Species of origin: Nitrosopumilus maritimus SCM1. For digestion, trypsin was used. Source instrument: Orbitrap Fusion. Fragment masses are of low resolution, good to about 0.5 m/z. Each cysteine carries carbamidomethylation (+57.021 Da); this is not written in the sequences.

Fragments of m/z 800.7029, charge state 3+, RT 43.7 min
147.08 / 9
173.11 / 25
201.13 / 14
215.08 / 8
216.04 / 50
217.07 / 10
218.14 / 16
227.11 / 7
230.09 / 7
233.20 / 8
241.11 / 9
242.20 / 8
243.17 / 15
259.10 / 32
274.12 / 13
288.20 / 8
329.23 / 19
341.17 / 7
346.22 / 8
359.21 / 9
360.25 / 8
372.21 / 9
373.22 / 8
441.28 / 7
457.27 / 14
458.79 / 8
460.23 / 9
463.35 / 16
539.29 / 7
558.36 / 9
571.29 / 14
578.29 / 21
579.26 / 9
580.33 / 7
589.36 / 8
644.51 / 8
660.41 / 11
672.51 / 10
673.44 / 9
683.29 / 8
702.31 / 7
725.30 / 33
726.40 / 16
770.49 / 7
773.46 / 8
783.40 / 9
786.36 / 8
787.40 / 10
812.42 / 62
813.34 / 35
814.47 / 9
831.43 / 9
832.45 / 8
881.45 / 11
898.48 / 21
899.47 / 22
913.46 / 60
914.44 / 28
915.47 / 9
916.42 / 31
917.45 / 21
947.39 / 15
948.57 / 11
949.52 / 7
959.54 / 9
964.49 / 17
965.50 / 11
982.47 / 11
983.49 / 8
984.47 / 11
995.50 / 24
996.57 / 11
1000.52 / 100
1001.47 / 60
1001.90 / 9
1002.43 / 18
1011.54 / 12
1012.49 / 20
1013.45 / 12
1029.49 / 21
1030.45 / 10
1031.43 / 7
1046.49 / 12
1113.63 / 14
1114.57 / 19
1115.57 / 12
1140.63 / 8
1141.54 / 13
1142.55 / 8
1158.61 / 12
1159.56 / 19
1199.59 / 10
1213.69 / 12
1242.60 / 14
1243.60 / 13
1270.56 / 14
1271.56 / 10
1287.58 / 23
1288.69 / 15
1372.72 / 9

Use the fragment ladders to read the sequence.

The neutral mass of the precursor (m/z 800.7029, 3+) is 2399.087 Da.

From the C-terminus, the y series, with water plus one proton (19.018) as its origin:
y1 147.08: +128.06 = K/Q
y2 218.14: +71.06 = A
y4 463.35: +245.21 = tentatively M + N, order unknown
y5 578.29: +114.94 = D
y6 725.30: +147.01 = F
y7 812.42: +87.12 = S
y8 913.46: +101.04 = T
y9 1000.52: +87.06 = S
y10 1113.63: +113.11 = L/I
y11 1242.60: +128.97 = E
Last y ion to whole peptide (MH+): 1157.49 = residues not identified by this step

b ions in order from the N-terminus, measured from a proton (1.007):
b2 216.04: +215.03 = tentatively K/Q + S, or N + T, order unknown
b3 329.23: +113.19 = L/I
b4 457.27: +128.04 = K/Q
b5 558.36: +101.09 = T
b7 787.40: +229.04 = tentatively D + N, or K/Q + T, order unknown
b8 916.42: +129.02 = E
b9 1029.49: +113.07 = L/I
b10 1158.61: +129.12 = E
b11 1287.58: +128.97 = E

Together the steps give [gap 215.03]L(K/Q)T[gap 229.04]ELEELSTSFD[gap 245.21]A(K/Q), with each open stretch written as its mass. L is written for L/I.

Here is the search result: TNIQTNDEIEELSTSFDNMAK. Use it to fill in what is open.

215.03 = TN (calculated 215.091)
229.04 = ND (calculated 229.070)
245.21 = NM (calculated 245.083)
Calculated mass 2399.080 Da; observed 2399.087 Da.

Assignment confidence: 0.99
Peaks accounted for:
- 147.08: y(1)
- 201.13: y(2)-NH3
- 216.04: b(2)
- 218.14: y(2)
- 329.23: b(3)
- 457.27: b(4)
- 458.79: b(8) 2+
- 463.35: y(4)
- 558.36: b(5)
- 578.29: y(5)
- 579.26: y(5) isotope
- 644.51: b(11) 2+
- 725.30: y(6)
- 726.40: y(6) isotope
- 770.49: b(7)-NH3
- 787.40: b(7)
- 812.42: y(7)
- 813.34: y(7) isotope
- 913.46: y(8)
- 914.44: y(8) isotope
- 916.42: b(8)
- 917.45: b(8) isotope
- 982.47: y(9)-H2O
- 1000.52: y(9)
- 1001.47: y(9) isotope
- 1011.54: b(9)-H2O
- 1012.49: b(9)-NH3
- 1013.45: b(9)-NH3 isotope
- 1029.49: b(9)
- 1030.45: b(9) isotope
- 1113.63: y(10)
- 1140.63: b(10)-H2O
- 1158.61: b(10)
- 1242.60: y(11)
- 1243.60: y(11) isotope
- 1287.58: b(11)
- 1288.69: b(11) isotope